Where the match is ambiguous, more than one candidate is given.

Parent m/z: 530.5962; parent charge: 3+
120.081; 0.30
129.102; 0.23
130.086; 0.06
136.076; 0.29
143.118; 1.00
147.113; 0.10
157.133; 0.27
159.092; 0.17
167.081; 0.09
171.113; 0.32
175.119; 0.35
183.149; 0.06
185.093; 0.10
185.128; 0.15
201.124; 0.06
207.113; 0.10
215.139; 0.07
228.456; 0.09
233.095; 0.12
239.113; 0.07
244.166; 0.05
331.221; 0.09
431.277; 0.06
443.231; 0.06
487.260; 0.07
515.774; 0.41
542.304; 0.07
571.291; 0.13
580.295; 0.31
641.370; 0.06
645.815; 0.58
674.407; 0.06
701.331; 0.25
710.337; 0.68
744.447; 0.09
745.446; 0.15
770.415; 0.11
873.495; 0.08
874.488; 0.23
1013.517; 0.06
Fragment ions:
ion	m/z
y1+	175.119
y2+	331.221
y7++	487.260
y8++	515.774
y9++	580.295
y10++	645.815
y11++	710.337
b2+	171.113
y3-NH3+	443.231
y4-NH3+	542.304
y5-NH3+	641.370
y6-NH3+	770.415
y8-NH3+	1013.517
y9-H2O++	571.291
y11-H2O++	701.331
a2+	143.118
immonium W	159.092
Sequence: GLEMEGWEVVERR
P(correct): 0.99
Other contenders: none found
Modified residues: none; Calculated mass: 1588.7668 Da; Precursor error: -0.0 ppm; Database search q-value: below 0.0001; Measured neutral mass: 1588.767 Da; Stretches of unproven order: G1-L2, W7-E11

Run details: Sample species: Homo sapiens. Sample details: strain: HEK-293T; material: nuclear extract; extract: mNeonGreen-Trap immunoprecipitation. The enzyme used for digestion was trypsin. The peptide ions were fragmented by HCD; the mass spectrometer was Orbitrap Exploris 480.